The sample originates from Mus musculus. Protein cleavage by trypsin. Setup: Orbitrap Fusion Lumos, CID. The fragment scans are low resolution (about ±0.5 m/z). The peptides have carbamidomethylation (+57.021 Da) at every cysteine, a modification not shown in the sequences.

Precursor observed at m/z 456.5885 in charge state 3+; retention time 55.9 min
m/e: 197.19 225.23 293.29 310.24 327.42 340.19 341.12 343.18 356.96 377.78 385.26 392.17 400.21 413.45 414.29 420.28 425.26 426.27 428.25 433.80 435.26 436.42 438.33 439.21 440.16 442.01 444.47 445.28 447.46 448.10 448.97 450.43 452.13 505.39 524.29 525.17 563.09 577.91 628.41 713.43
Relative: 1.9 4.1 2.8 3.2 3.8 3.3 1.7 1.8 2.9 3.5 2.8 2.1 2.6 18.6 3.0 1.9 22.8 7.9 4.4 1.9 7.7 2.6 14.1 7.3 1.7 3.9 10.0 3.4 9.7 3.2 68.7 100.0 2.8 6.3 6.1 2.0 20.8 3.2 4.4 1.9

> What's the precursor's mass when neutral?
Take the m/z, subtract 1.00728, multiply what remains by 3, and you get 1366.744 Da.

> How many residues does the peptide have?
It has 13 residues.

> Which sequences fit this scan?
LEAALADVPELAR [95%]

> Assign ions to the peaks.
385.26 b4+, 400.21 y7++, 450.43 p-H2O+++, 505.39 b10++, 563.09 y11++

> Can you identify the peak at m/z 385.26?
The peak at m/z 385.26 is b4+: the first 4 residues (LEAA), charge 1+.

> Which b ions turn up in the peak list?
b4 and b10.

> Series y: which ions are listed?
y7 and y11.

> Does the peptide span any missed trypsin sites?
No, none.